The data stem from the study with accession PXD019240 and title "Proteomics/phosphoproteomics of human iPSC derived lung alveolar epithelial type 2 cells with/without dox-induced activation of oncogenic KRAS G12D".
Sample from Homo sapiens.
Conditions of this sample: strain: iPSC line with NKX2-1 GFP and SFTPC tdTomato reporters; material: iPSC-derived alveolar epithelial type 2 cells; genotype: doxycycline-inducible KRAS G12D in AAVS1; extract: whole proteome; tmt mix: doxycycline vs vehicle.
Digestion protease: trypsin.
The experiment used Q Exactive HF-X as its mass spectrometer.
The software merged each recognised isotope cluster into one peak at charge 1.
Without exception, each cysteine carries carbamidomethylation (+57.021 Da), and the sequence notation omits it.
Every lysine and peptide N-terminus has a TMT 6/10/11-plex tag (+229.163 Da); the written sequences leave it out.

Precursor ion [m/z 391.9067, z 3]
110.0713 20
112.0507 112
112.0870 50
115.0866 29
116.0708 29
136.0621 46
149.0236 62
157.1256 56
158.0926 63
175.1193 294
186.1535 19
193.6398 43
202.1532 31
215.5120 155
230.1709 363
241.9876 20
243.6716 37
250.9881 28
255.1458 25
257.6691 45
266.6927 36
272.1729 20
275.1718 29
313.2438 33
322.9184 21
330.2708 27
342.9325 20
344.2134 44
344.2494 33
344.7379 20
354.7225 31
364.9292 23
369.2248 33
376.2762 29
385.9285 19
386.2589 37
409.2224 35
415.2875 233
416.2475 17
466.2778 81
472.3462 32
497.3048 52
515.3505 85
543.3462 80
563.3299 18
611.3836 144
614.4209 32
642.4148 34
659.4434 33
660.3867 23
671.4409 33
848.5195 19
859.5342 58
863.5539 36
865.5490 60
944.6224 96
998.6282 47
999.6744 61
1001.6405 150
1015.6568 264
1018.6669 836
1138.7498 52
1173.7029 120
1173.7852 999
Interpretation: RQPPPPPR, confident
Molecular formula: C50[13C]4H89N16[15N]O12
Calculated monoisotopic mass: 1172.6981 Da
Bond coverage: 7 of 7
Residues the ladder does not order: none
Annotation: 112.0870 [imm(R-NH3)], 158.0926 [y_1-NH3], 175.1193 [y_1], 193.6398 [b_1^2], 230.1709 [whole tag], 255.1458 [y_2-NH3], 257.6691 [b_2^2], 272.1729 [y_2], 354.7225 [b_4^2], 369.2248 [y_3], 466.2778 [y_4], 497.3048 [b_2-NH3], 563.3299 [y_5], 611.3836 [b_3], 660.3867 [y_6], 1173.7029 [parent]